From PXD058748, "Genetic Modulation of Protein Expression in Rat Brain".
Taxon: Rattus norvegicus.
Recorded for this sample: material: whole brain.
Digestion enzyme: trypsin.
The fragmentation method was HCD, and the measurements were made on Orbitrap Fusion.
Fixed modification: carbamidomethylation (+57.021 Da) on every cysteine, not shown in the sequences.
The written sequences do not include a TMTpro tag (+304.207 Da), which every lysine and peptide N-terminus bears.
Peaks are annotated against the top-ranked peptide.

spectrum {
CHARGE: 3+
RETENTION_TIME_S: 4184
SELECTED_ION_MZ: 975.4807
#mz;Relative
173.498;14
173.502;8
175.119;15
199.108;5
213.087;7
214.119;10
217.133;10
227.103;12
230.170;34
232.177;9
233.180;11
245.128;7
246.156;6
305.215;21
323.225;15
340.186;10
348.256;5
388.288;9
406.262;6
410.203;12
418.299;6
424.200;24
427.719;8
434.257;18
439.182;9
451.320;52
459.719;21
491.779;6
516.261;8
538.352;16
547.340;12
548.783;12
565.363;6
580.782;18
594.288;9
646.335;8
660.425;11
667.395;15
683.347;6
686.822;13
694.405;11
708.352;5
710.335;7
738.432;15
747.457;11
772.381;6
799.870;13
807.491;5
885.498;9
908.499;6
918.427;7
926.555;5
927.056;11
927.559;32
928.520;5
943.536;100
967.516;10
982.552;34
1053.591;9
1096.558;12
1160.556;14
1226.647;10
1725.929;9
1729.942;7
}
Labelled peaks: 451.320 = y1 | 538.352 = y2 | 667.395 = y3 | 738.432 = y4 | 885.498 = y5 | 982.552 = y6 | 491.779 = y6²⁺ | 1053.591 = y7 | 434.257 = b1 | 710.335 = b3 | 424.200 = b4²⁺ | 918.427 = b5 | 459.719 = b5²⁺ | 516.261 = b6²⁺ | 1160.556 = b7 | 580.782 = b7²⁺ | 686.822 = b9²⁺ | 799.870 = b11²⁺ | 646.335 = b3-CH4SO | 967.516 = b6-CH4SO | 1096.558 = b7-CH4SO | 406.262 = a1 | 340.186 = int. LEP | 439.182 = int. EPDP | 305.215 = cleaved tag
Peptide: EM[Oxidation]EHALEPDPELCAPFAESK
Confidence: high
Not ruled out: none in contention
Modified residues: oxidation on M2; Calculated monoisotopic mass: 2923.4229 Da; Precursor error: -0.9 ppm; Intensity explained: 44%; Cleavages seen: 15 of 19; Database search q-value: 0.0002; Neutral mass: 2923.420 Da; Residues the ladder does not order: M2-E3, P8-D9, P10-E11, L12-C13